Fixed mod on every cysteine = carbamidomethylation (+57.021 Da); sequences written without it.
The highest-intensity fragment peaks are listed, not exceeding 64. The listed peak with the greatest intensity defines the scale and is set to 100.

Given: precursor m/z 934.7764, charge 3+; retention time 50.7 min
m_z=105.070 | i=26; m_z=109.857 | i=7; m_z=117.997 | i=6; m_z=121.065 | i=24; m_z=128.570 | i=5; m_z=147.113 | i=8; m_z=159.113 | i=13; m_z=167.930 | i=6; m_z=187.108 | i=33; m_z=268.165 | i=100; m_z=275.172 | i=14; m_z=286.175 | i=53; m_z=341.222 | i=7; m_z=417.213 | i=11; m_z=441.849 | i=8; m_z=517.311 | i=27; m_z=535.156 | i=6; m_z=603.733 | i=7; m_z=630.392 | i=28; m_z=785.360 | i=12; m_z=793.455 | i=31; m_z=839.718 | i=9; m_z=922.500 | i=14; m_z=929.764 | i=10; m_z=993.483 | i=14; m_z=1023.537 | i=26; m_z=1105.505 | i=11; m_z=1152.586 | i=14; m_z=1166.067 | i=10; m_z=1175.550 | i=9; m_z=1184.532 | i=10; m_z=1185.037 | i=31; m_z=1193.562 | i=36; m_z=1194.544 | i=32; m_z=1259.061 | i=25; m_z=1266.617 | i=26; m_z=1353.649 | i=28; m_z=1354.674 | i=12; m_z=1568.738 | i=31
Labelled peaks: 1193.56 y21++, 187.11 b2 +VS, 286.18 b3 +V, 417.21 b4 +M, 1105.51 y19-H2O++, 1185.04 y21-NH3++, 268.17 b3-H2O, 159.11 a2
Suggested sequence: VSVMGTDQSESINTSN[+0.9840]ETEYLKQKI
Chance of being right: 20%
Close rivals: VSVMGTDQSESIN[+0.9840]TSNETEYLKQKI - 15%; VSVMGTDQSESINTSNETEYLKQ[+0.9840]KI - 10%; VSVMGTDQ[+0.9840]SESINTSNETEYLKQKI - 10%
The site of the modification is ambiguous.
Observed mass: 2801.307 Da

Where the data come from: Sample origin: Homo sapiens. This is a methods study that refines preparation of the anti-K-GG (di-glycine remnant) antibody for routine enrichment and quantification of ubiquitination sites. Triple-SILAC Jurkat cells were left untreated or treated with the proteasome inhibitor MG132 or the deubiquitinase inhibitor PR-619, K-GG enriched and fractionated by basic reversed-phase chromatography. Separate runs titrate the protein input amount and the amount of crosslinked antibody. Experimental condition: strain: Jurkat; extract: K-GG peptide immunoprecipitation; method: SILAC triple labelling (light/medium/heavy), basic reversed-phase fractionation; fraction: basic reversed-phase fraction 4. Fragmentation: HCD.